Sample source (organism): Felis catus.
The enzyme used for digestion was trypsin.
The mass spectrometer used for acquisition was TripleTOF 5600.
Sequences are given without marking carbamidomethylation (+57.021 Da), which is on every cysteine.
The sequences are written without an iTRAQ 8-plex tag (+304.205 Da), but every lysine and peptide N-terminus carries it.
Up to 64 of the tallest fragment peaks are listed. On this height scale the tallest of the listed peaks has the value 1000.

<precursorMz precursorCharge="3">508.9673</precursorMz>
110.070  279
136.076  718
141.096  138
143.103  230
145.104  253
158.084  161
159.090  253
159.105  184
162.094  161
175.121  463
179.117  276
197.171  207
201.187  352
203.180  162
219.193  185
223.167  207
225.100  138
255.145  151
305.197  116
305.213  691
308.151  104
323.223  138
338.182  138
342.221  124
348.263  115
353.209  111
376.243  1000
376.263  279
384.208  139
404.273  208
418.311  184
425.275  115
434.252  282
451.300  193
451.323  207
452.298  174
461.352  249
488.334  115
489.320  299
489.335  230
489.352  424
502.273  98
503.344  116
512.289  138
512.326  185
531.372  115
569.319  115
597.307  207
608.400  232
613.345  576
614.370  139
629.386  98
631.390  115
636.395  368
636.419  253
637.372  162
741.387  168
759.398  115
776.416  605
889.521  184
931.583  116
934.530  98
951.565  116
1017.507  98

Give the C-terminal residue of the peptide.
R = arginine.

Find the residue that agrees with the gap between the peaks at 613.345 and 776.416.
Subtraction gives 163.071, which matches the residue mass of tyrosine (Y) (163.063).

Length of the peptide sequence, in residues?
Residues: 10.

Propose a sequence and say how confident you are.
ALFLYTSHLR
Est. probability: 99%
Lower-ranked matches: none in contention

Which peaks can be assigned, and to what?
376.243 b1 | 136.076 Imm-Y | 305.213 intact tag | 776.416 y6 | 613.345 y5 | 175.121 y1 | 636.395 b3 | 110.070 Imm-H | 608.400 a3 | 489.335 b2 | 338.182 int(SHL) | 512.289 y4

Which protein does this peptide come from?
RNA helicase (DNAI3, A0ABI7X8E1), residues 496 to 505.